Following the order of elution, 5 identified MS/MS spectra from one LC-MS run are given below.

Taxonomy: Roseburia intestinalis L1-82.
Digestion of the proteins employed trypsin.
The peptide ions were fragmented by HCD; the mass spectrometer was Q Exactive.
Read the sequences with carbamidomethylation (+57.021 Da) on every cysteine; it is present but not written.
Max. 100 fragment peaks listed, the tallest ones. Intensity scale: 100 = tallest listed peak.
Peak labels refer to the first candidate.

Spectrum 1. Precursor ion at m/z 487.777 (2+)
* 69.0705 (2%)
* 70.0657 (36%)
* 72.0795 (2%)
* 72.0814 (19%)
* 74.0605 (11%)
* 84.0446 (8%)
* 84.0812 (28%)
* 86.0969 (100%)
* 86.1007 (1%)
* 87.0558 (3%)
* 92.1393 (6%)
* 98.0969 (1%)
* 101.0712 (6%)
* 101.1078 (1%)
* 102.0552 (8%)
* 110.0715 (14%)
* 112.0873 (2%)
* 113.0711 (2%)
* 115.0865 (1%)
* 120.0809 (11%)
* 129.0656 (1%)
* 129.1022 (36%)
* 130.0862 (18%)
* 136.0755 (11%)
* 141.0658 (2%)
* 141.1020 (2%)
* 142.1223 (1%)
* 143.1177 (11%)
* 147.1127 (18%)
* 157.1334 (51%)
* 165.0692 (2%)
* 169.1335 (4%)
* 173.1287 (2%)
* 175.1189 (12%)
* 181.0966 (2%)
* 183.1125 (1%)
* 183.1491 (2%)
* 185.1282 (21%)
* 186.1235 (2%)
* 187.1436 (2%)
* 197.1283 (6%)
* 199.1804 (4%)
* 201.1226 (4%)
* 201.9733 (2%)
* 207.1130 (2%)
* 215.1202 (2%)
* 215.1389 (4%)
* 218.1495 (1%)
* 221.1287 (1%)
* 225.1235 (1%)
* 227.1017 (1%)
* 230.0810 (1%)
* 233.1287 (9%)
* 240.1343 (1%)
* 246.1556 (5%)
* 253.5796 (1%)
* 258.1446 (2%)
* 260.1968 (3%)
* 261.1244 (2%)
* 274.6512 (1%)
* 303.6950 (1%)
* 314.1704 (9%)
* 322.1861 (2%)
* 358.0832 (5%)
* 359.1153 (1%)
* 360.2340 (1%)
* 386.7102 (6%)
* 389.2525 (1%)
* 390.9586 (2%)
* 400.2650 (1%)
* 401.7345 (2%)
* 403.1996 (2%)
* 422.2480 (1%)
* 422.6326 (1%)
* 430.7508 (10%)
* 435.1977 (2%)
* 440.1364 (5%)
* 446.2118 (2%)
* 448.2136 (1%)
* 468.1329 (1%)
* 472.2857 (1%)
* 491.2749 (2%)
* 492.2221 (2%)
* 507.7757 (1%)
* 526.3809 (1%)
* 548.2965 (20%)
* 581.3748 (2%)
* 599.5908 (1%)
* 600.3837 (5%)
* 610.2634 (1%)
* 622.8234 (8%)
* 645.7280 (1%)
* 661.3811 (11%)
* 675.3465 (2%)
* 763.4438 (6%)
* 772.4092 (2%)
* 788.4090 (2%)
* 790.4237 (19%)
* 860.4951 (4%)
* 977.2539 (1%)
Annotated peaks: 175.1189 -> y(1) | 360.2340 -> y(3) | 491.2749 -> y(4) | 548.2965 -> y(5) | 274.6512 -> y(5)++ | 661.3811 -> y(6) | 790.4237 -> y(7) | 185.1282 -> b(2) | 314.1704 -> b(3) | 772.4092 -> y(7)-H2O | 386.7102 -> y(7)-H2O++ | 157.1334 -> a(2) | 84.0446 -> immonium E-H2O | 84.0812 -> immonium K-NH3 | 86.0969 -> immonium L/I | 101.1078 -> immonium K | 102.0552 -> immonium E | 112.0873 -> immonium R-NH3
Plausible peptides: {"AIEIGMGKR": 0.99}
Bond coverage: 6 of 8
Probably mixed in: IPYSIKPR, 2+, precursor 487.30. Ions: 400.2650 -> y(3) | 600.3837 -> y(5) | 763.4438 -> y(6) | 860.4951 -> y(7)

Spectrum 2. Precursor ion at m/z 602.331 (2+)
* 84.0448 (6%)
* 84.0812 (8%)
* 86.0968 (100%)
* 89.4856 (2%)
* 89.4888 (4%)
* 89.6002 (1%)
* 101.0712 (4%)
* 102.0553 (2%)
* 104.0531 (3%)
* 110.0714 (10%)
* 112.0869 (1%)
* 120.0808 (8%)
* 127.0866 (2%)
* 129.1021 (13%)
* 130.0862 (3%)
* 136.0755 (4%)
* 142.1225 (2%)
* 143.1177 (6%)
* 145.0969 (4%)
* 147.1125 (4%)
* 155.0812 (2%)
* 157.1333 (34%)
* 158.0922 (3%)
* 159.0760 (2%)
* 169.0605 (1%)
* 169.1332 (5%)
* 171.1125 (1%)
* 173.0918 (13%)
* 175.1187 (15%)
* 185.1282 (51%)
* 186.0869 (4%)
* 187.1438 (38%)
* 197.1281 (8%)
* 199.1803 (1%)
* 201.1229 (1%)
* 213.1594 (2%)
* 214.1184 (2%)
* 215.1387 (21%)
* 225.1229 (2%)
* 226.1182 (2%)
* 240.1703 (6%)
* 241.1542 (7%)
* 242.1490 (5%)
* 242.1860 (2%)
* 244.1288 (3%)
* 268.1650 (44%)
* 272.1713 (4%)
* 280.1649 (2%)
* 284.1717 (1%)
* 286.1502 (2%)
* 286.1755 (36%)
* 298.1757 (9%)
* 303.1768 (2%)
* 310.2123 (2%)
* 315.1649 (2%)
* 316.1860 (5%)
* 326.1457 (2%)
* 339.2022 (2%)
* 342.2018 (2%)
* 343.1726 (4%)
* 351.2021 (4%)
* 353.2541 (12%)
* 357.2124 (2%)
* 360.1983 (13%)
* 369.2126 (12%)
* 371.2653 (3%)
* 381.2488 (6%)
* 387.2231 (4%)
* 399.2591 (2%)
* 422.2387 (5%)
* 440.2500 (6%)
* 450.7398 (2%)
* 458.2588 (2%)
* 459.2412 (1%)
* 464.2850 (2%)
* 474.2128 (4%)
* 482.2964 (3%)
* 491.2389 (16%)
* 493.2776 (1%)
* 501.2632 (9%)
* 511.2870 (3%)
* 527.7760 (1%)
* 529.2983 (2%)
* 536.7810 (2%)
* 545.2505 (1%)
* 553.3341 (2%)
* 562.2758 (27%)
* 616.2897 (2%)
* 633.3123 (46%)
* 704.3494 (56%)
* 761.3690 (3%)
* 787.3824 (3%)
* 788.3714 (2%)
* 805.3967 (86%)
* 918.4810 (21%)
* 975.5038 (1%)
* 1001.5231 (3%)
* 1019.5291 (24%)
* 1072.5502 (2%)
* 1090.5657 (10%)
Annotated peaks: 175.1187 -> y(1) | 303.1768 -> y(2) | 360.1983 -> y(3) | 491.2389 -> y(4) | 562.2758 -> y(5) | 633.3123 -> y(6) | 704.3494 -> y(7) | 805.3967 -> y(8) | 918.4810 -> y(9) | 1019.5291 -> y(10) | 1090.5657 -> y(11) | 185.1282 -> b(2) | 286.1755 -> b(3) | 399.2591 -> b(4) | 158.0922 -> y(1)-NH3 | 286.1502 -> y(2)-NH3 | 343.1726 -> y(3)-NH3 | 474.2128 -> y(4)-NH3 | 545.2505 -> y(5)-NH3 | 616.2897 -> y(6)-NH3 | 787.3824 -> y(8)-H2O | 788.3714 -> y(8)-NH3 | 450.7398 -> y(9)-H2O++ | 1001.5231 -> y(10)-H2O | 501.2632 -> y(10)-H2O++ | 1072.5502 -> y(11)-H2O | 536.7810 -> y(11)-H2O++ | 268.1650 -> b(3)-H2O | 381.2488 -> b(4)-H2O | 482.2964 -> b(5)-H2O | 553.3341 -> b(6)-H2O | 157.1333 -> a(2) | 371.2653 -> a(4) | 145.0969 -> int(AT-CO) | 155.0812 -> int(AT-H2O) | 173.0918 -> int(AT) | 186.0869 -> int(GQ) | 187.1438 -> int(TL-CO) | 197.1281 -> int(TL-H2O) | 214.1184 -> int(AAA) | 215.1387 -> int(TL) | 226.1182 -> int(TAA-H2O) | 244.1288 -> int(TAA) | 298.1757 -> int(TLT-H2O) | 315.1649 -> int(TAAA) | 316.1860 -> int(TLT) | 357.2124 -> int(LTAA) | 387.2231 -> int(ATLT) | 84.0448 -> immonium Q-NH3 | 86.0968 -> immonium L/I | 101.0712 -> immonium Q | 104.0531 -> immonium M | 112.0869 -> immonium R-NH3
Plausible peptides: {"IATLTAAAMGQR": 0.99}
Bond coverage: 11 of 11

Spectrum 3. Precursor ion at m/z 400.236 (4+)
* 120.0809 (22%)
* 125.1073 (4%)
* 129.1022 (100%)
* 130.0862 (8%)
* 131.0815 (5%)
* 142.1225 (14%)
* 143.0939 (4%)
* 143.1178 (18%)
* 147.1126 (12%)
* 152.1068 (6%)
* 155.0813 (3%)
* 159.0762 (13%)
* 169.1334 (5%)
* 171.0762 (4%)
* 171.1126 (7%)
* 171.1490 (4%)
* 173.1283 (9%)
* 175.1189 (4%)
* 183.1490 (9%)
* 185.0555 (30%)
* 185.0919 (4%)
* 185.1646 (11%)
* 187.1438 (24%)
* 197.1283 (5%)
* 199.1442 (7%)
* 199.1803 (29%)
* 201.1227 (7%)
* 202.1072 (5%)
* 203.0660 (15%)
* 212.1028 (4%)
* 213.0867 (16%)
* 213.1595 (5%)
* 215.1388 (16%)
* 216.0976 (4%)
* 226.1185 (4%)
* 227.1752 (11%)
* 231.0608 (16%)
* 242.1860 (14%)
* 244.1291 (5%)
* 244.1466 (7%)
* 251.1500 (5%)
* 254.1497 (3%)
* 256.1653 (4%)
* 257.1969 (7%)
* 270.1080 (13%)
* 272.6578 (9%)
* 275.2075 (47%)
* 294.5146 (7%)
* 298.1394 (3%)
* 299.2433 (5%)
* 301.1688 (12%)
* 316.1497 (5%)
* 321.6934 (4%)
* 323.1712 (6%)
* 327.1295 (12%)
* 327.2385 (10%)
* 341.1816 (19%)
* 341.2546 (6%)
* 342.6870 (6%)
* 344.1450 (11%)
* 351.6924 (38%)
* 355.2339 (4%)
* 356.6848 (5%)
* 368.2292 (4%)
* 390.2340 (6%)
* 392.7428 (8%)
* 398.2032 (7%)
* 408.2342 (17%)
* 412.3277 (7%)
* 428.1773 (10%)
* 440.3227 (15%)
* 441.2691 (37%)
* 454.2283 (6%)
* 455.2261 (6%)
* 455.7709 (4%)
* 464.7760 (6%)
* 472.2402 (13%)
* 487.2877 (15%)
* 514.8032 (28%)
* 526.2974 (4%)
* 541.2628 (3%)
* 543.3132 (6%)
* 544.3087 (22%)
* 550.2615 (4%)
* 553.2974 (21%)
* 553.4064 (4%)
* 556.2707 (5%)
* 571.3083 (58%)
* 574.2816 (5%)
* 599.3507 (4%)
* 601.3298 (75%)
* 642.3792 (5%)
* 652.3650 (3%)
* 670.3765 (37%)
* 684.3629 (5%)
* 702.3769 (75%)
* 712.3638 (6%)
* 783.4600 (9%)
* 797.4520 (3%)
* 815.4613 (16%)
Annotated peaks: 147.1126 -> y(1) | 275.2075 -> y(2) | 390.2340 -> y(3) | 487.2877 -> y(4) | 244.1466 -> y(4)++ | 544.3087 -> y(5) | 272.6578 -> y(5)++ | 601.3298 -> y(6) | 301.1688 -> y(6)++ | 702.3769 -> y(7) | 351.6924 -> y(7)++ | 815.4613 -> y(8) | 408.2342 -> y(8)++ | 464.7760 -> y(9)++ | 231.0608 -> b(2) | 344.1450 -> b(3) | 472.2402 -> b(4) | 571.3083 -> b(5) | 670.3765 -> b(6) | 783.4600 -> b(7) | 129.1022 -> y(1)-H2O | 130.0862 -> y(1)-NH3 | 257.1969 -> y(2)-H2O | 526.2974 -> y(5)-H2O | 684.3629 -> y(7)-H2O | 342.6870 -> y(7)-H2O++ | 797.4520 -> y(8)-H2O | 455.7709 -> y(9)-H2O++ | 454.2283 -> b(4)-H2O | 553.2974 -> b(5)-H2O | 652.3650 -> b(6)-H2O | 203.0660 -> a(2) | 316.1497 -> a(3) | 543.3132 -> a(5) | 642.3792 -> a(6) | 131.0815 -> int(TG-CO) | 155.0813 -> int(GP) | 159.0762 -> int(TG) | 171.1490 -> int(VV-CO) | 185.0919 -> int(PD-CO) | 185.1646 -> int(VI-CO) | 187.1438 -> int(LT-CO) | 197.1283 -> int(LT-H2O) | 199.1442 -> int(VV) | 199.1803 -> int(IL-CO) | 212.1028 -> int(GGP) | 213.0867 -> int(PD) | 213.1595 -> int(VI) | 215.1388 -> int(LT) | 216.0976 -> int(TGG) | 227.1752 -> int(IL) | 242.1860 -> int(IK) | 244.1291 -> int(DK) | 270.1080 -> int(GPD) | 327.1295 -> int(GGPD) | 327.2385 -> int(KVV) | 341.1816 -> int(PDK) | 341.2546 -> int(IKV) | 398.2032 -> int(GPDK) | 440.3227 -> int(IKVV)
Plausible peptides: {"DDIKVVILTGGPDKK": 0.99}
Bond coverage: 13 of 14

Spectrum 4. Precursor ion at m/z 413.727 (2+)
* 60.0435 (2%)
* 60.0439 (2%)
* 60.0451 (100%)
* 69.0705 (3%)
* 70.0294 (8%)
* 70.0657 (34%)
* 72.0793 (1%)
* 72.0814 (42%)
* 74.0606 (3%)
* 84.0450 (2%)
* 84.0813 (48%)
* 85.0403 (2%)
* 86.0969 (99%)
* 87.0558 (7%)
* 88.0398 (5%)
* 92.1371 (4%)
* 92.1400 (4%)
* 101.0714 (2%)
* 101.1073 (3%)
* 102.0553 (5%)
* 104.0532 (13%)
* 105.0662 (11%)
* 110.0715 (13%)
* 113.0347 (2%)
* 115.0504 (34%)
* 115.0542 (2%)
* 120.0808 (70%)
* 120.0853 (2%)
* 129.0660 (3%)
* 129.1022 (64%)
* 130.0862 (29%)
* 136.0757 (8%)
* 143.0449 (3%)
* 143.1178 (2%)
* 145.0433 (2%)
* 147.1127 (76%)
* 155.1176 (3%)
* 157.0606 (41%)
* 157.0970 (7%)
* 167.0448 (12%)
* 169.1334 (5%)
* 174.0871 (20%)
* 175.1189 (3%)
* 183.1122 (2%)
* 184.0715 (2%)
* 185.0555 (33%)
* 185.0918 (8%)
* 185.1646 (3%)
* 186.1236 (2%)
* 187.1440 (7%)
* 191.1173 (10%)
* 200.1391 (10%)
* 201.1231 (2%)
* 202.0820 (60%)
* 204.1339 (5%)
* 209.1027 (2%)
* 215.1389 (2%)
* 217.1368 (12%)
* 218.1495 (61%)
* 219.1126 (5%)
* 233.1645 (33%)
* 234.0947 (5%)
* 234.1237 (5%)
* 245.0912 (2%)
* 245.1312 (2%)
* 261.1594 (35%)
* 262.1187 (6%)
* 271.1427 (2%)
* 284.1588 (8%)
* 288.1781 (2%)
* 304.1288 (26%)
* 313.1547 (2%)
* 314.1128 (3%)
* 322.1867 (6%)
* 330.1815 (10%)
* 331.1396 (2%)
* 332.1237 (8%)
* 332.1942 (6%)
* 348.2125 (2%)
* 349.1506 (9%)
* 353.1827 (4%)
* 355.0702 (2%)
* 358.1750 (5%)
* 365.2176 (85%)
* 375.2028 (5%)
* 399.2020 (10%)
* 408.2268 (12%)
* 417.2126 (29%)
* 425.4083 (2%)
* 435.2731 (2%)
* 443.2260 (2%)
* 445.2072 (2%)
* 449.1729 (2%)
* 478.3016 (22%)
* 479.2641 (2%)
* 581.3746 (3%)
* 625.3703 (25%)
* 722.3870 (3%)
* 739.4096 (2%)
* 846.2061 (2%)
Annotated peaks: 147.1127 -> y(1) | 218.1495 -> y(2) | 365.2176 -> y(3) | 478.3016 -> y(4) | 625.3703 -> y(5) | 739.4096 -> y(6) | 202.0820 -> b(2) | 349.1506 -> b(3) | 129.1022 -> y(1)-H2O | 130.0862 -> y(1)-NH3 | 200.1391 -> y(2)-H2O | 201.1231 -> y(2)-NH3 | 722.3870 -> y(6)-NH3 | 184.0715 -> b(2)-H2O | 185.0555 -> b(2)-NH3 | 331.1396 -> b(3)-H2O | 332.1237 -> b(3)-NH3 | 445.2072 -> b(4)-NH3 | 60.0439 -> a(1) | 174.0871 -> a(2) | 191.1173 -> int(FA-CO) | 219.1126 -> int(FA) | 233.1645 -> int(FI-CO) | 234.1237 -> int(NF-CO) | 261.1594 -> int(FI) | 262.1187 -> int(NF) | 332.1942 -> int(IFA) | 375.2028 -> int(NFI) | 408.2268 -> int(FIF) | 479.2641 -> int(FIFA) | 84.0813 -> immonium K-NH3 | 86.0969 -> immonium L/I | 87.0558 -> immonium N | 101.1073 -> immonium K | 120.0808 -> immonium F
Plausible peptides: {"SNFIFAK": 0.99}
Bond coverage: 6 of 6

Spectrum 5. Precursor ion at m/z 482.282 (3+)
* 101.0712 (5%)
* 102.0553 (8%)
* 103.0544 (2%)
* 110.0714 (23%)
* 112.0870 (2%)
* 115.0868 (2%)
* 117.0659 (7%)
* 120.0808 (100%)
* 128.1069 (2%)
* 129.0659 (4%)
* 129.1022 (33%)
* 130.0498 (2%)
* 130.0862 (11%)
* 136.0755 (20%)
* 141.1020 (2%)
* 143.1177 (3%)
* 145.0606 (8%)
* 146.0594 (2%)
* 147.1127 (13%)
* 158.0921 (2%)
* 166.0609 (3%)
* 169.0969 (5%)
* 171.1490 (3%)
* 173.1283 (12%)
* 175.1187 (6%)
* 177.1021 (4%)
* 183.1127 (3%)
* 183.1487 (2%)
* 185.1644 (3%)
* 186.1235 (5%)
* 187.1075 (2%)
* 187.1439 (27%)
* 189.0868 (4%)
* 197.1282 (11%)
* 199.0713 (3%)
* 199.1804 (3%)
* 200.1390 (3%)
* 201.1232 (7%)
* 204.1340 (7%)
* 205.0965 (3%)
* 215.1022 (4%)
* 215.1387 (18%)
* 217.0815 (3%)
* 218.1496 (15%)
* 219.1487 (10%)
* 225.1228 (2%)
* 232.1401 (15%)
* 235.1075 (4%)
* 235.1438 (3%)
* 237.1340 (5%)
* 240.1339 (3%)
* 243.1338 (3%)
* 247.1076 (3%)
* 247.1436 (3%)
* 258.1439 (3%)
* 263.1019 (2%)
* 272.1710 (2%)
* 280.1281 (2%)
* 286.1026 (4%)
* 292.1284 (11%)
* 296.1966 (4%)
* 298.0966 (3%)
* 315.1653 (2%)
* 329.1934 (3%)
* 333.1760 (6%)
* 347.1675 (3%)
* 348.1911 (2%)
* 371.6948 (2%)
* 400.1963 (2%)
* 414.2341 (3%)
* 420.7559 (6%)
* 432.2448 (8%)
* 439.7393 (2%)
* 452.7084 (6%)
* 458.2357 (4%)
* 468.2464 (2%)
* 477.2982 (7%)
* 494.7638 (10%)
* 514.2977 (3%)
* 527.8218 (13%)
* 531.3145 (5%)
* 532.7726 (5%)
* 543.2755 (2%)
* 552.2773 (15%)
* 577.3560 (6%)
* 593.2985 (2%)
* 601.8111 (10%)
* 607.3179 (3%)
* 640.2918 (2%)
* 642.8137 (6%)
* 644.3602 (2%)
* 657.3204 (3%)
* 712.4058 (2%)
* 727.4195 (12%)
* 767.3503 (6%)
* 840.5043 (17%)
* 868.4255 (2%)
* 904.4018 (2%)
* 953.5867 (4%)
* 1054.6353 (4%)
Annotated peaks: 147.1127 -> y(1) | 204.1340 -> y(2) | 514.2977 -> y(5) | 727.4195 -> y(7) | 840.5043 -> y(8) | 420.7559 -> y(8)++ | 953.5867 -> y(9) | 477.2982 -> y(9)++ | 1054.6353 -> y(10) | 527.8218 -> y(10)++ | 577.3560 -> y(11)++ | 145.0606 -> b(2) | 292.1284 -> b(3) | 129.1022 -> y(1)-H2O | 130.0862 -> y(1)-NH3 | 186.1235 -> y(2)-H2O | 187.1075 -> y(2)-NH3 | 117.0659 -> a(2) | 348.1911 -> int(FVT) | 112.0870 -> immonium R-NH3 | 120.0808 -> immonium F
Plausible peptides: {"SGFVTIIGRPNVGK": 0.99}
Bond coverage: 9 of 13